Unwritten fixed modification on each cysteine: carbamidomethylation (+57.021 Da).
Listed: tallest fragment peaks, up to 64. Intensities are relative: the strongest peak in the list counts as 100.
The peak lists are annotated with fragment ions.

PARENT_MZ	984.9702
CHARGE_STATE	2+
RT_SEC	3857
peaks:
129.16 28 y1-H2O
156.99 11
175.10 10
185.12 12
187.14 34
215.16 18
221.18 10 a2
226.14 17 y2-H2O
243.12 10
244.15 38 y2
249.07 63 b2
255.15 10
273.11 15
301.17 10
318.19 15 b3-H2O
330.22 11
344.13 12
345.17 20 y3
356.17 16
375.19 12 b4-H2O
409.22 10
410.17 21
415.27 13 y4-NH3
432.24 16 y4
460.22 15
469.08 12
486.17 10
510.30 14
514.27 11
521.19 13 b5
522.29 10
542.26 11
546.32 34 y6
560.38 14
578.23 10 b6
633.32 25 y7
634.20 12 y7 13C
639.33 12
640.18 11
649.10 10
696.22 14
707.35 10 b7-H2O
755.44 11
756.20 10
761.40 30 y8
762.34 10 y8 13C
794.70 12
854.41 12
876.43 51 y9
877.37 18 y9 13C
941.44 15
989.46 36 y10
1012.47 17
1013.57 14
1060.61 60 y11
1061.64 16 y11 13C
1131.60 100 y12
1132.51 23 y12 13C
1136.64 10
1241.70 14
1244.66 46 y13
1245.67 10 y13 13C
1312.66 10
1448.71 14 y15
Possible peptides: {"M(+15.99)TSGQGFIAALDQSGGSTPK": "very strong"}
Mods: oxidation on M1; Formula: C82H133N23O31S; Theoretical neutral mass: 1967.9259 Da; Precursor error: -0.0 ppm; Intensity explained: 61%; Cleavages seen: 14 of 19; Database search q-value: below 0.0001; Species: Mycolicibacterium smegmatis; Precursor neutral mass: 1967.926 Da

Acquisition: Taxonomy: Mycolicibacterium smegmatis. Recorded for this sample: material: whole cells; medium: Middlebrook 7H9; time: mid-exponential phase (OD600 0.8); genotype: nagA deletion mutant. Cleavage enzyme: trypsin. The spectra were recorded on Orbitrap Fusion. Low-resolution MS/MS; allow 0.5 m/z on fragment masses.